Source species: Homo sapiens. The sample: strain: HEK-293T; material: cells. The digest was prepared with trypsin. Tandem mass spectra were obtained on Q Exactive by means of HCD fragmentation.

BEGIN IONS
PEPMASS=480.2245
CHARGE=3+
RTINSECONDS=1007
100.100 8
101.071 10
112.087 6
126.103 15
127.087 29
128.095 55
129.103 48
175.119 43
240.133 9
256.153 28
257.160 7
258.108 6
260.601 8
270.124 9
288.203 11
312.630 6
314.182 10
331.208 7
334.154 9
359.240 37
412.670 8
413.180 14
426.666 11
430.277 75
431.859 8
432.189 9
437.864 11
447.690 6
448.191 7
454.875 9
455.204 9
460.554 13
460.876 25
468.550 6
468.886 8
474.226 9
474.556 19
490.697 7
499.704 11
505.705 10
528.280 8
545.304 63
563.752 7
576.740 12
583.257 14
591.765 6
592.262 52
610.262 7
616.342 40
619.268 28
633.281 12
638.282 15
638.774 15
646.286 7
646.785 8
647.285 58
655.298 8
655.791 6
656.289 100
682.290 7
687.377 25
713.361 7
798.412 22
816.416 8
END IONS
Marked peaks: 175.119 y1; 288.203 y2; 359.240 y3; 430.277 y4; 545.304 y5; 616.342 y6; 687.377 y7; 655.791 y12++; 257.160 b2; 314.182 b3; 447.690 b8++; 528.280 y5-NH3; 646.785 y12-H2O++; 240.133 b2-NH3; 474.226 prec-H2O+++; 258.108 int AAD; 101.071 immonium Q; 112.087 immonium R-NH3
Proposed sequence: KQGKQEAADAALR with an iron(III) ion in place of three protons (+52.911 Da) (unlocalised) - fairly high, 90%
Protein match: Double-stranded RNA-specific adenosine deaminase (ADAR, P55265) | Species: Homo sapiens | Observed mass: 1437.652 Da